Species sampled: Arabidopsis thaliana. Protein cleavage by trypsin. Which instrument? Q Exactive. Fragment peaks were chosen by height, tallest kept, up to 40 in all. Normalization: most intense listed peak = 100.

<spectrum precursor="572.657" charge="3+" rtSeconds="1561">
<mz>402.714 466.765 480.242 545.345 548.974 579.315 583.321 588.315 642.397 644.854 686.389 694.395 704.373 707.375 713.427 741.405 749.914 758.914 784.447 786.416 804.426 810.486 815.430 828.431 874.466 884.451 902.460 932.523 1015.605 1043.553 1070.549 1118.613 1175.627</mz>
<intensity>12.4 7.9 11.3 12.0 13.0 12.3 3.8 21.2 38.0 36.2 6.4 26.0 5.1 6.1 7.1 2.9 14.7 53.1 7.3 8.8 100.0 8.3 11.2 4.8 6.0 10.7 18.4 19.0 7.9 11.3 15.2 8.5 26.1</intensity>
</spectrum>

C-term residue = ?
Lysine, symbol K.

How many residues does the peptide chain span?
The peptide has 15 residues.

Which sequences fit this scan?
AKEVLGWKPQVGFEK, probability 0.99

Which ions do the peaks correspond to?
y7 at 804.426, y13²⁺ at 758.914, y11²⁺ at 644.854, y10 at 1175.627, y12²⁺ at 694.395, y10²⁺ at 588.315, y8 at 932.523, y13-H2O²⁺ at 749.914, y14³⁺ at 548.974, y7²⁺ at 402.714, y5 at 579.315, y4 at 480.242, y7-H2O at 786.416, y9 at 1118.613, y8²⁺ at 466.765, b7 at 784.447, y6 at 707.375